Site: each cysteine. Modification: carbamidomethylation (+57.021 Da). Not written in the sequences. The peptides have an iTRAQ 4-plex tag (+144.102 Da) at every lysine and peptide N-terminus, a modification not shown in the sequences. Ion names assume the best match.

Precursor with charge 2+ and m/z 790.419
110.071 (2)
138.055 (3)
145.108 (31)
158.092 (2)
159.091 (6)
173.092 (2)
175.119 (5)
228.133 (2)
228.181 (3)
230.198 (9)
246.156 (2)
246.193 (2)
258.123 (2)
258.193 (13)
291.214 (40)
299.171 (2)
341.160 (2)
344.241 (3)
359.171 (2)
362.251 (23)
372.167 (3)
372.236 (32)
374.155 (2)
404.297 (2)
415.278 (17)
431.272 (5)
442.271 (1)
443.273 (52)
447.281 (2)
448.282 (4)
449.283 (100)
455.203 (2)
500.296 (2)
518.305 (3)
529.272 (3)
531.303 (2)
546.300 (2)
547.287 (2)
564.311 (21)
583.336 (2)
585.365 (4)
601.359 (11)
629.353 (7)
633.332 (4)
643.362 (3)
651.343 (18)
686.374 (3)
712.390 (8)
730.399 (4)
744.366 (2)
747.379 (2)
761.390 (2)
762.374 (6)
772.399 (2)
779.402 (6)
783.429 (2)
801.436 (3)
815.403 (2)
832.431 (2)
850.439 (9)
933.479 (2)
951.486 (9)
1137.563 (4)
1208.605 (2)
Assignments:
| m/z | ion |
|---|---|
| 291.214 | y_1 |
| 362.251 | y_2 |
| 449.283 | y_3 |
| 564.311 | y_4 |
| 651.343 | y_5 |
| 779.402 | y_6 |
| 850.439 | y_7 |
| 951.486 | y_8 |
| 1137.563 | y_9 |
| 1208.605 | y_10 |
| 258.193 | b_1 |
| 372.236 | b_2 |
| 443.273 | b_3 |
| 629.353 | b_4 |
| 730.399 | b_5 |
| 801.436 | b_6 |
| 431.272 | y_3-H2O |
| 546.300 | y_4-H2O |
| 547.287 | y_4-NH3 |
| 633.332 | y_5-H2O |
| 761.390 | y_6-H2O |
| 762.374 | y_6-NH3 |
| 832.431 | y_7-H2O |
| 933.479 | y_8-H2O |
| 712.390 | b_5-H2O |
| 783.429 | b_6-H2O |
| 230.198 | a_1 |
| 344.241 | a_2 |
| 415.278 | a_3 |
| 601.359 | a_4 |
| 173.092 | int. TA |
| 258.123 | int. AW |
| 341.160 | int. AWT-H2O |
| 359.171 | int. AWT |
| 372.167 | int. NAW |
| 159.091 | Imm-W |
| 145.108 | intact tag |
Peptide candidates:
#1 INAWTAQSN[Deamidated]SAK: secure
Formula: C63[13C]6H110N18[15N]2O22; Monoisotopic mass: 1578.8246 Da; Backbone bonds with an ion: 11 of 11; From protein: Lactadherin (Mfge8, P21956); Position in protein: 353-364; Organism: Mus musculus; Observed mass: 1578.823 Da

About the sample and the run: This one is from Mus musculus. Sample conditions: material: sperm; itraq mix: Cmtm4 knockout and wild type. The digesting enzyme was trypsin. What were the spectra measured on? Q Exactive.